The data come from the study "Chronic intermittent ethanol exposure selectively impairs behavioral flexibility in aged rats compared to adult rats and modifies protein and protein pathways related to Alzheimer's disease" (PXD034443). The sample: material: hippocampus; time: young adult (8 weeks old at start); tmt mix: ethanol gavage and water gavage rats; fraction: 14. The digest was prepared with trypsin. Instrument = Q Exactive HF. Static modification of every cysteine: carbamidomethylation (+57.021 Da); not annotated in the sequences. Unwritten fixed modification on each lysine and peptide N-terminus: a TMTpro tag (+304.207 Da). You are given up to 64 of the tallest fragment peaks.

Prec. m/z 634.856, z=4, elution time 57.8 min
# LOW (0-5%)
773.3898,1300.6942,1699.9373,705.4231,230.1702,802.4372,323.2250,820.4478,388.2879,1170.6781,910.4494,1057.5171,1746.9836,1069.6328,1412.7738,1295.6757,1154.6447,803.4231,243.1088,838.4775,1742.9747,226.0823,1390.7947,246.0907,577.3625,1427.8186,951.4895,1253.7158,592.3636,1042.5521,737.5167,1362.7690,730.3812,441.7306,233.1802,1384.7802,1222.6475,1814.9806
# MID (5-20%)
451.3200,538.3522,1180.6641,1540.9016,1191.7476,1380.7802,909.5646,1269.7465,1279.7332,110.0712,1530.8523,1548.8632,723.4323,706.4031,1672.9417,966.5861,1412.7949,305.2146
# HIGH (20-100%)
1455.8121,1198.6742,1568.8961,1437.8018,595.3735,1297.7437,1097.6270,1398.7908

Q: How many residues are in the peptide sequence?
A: Number of residues: 16.

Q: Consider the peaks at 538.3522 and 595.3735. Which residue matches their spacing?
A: Delta = 57.0213; match: glycine (G) (residue mass 57.0215).

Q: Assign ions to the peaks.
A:
y1 +K 451.3200
y2 +S 538.3522
y3 +G 595.3735
y4 +Q 723.4323
b1 +K 737.5167
b3 +GD 909.5646
b4 +G 966.5861
b5 +M 1097.6270
b6 +T 1198.6742
b7 +V 1297.7437
b8 +T 1398.7908
b9 +G 1455.8121
b10 +L 1568.8961
b11 +M 1699.9373
y3-H2O 577.3625
y4-H2O 705.4231
y4-NH3 706.4031
y5-NH3 820.4478
y6-NH3 951.4895
y9-NH3 1222.6475
b6-H2O 1180.6641
b7-H2O 1279.7332
b8-H2O 1380.7802
b9-H2O 1437.8018
a5 1069.6328
a6 1170.6781
a7 1269.7465
a9 1427.8186
a10 1540.9016
internal NQ 243.1088
internal MN 246.0907
tag ion 305.2146

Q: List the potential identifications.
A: KGDGMTVTGLMNQGSK - confident, 99%

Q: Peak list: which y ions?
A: y1, y2, y3 and y4.